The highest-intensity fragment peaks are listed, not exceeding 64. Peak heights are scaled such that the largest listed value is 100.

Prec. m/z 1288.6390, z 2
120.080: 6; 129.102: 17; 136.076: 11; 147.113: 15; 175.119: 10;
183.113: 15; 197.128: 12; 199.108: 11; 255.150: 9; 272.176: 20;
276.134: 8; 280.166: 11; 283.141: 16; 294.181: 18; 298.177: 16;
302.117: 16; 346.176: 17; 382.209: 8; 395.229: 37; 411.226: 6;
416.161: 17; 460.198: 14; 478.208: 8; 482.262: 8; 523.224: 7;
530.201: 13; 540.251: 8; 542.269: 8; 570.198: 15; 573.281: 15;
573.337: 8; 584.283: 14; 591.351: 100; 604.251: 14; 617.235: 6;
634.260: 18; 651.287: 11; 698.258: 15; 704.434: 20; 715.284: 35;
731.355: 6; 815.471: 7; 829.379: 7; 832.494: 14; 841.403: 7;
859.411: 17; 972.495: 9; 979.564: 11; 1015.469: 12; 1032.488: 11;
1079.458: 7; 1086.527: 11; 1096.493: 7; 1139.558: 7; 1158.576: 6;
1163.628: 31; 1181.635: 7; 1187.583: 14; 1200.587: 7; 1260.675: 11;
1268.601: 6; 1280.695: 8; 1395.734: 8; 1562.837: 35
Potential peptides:
1. WIPGM[Oxidation]NNGQPANVW[Oxidation]FQLPVTFK [tentative]
2. WIP[Oxidation]GMNNGQPANVW[Oxidation]FQLPVTFK [speculative]
3. W[Oxidation]IPGMNNGQPANVW[Oxidation]FQLPVTFK [speculative]
Positional isomers that this scan does not fully resolve.
Matched peaks, assuming the first: 120.080 [imm. F], 129.102 [y1-H2O], 147.113 [y1], 272.176 [a2], 280.166 [int(PVT-H2O)], 283.141 [int(GQP)], 294.181 [y2], 298.177 [int(PVT)], 302.117 [int(PGM[Oxidation])], 382.209 [int(PANV)], 395.229 [y3], 416.161 [int(PGM[Oxidation]N)], 478.208 [int(W[Oxidation]FQ)], 530.201 [int(PGM[Oxidation]NN)], 573.337 [y5-H2O], 584.283 [int(PANVW[Oxidation])], 591.351 [y5], 704.434 [y6], 731.355 [int(PANVW[Oxidation]F)], 815.471 [y7-NH3], 832.494 [y7], 979.564 [y8], 1163.628 [y9-H2O], 1181.635 [y9], 1280.695 [y10], 1562.837 [y13]

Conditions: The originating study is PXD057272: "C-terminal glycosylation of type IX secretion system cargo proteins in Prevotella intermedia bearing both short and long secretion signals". Organism: Prevotella intermedia ATCC 25611 = DSM 20706. Sample conditions: strain: ATCC 25611; medium: brain-heart infusion and tryptic soy broth with hemin, vitamin K and cysteine; time: 24 h growth. The peptides result from digestion with trypsin. Acquisition was done on Orbitrap Fusion Lumos.